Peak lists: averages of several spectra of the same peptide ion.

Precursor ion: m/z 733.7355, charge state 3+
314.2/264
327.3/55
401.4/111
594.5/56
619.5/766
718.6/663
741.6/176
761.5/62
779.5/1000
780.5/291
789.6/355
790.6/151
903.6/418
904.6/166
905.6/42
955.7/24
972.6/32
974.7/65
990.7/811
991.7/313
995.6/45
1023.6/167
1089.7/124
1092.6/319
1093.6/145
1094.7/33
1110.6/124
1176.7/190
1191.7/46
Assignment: SLLHAAGEPFSVSNAVFAIIR, firm, 99%
Theoretical neutral mass: 2198.1848 Da
Cleavages seen: 10 of 20
Fragment ions: 314.2 b3 | 401.4 y3 | 619.5 y5 | 718.6 y6 | 741.6 b15²⁺ | 761.5 b8-H2O | 779.5 b8 | 780.5 b8 isotope | 789.6 y7 | 790.6 y7 isotope | 903.6 y8 | 904.6 y8 isotope | 972.6 y9-H2O | 990.7 y9 | 991.7 y9 isotope | 995.6 a10 | 1023.6 b10 | 1089.7 y10 | 1092.6 b11-H2O | 1093.6 b11-H2O isotope | 1110.6 b11 | 1176.7 y11 | 1191.7 b12-H2O

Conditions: The specimen is from Zea mays. Note that fragmentation was by HCD. Fragments were measured at unit resolution, so match them within 0.5 m/z.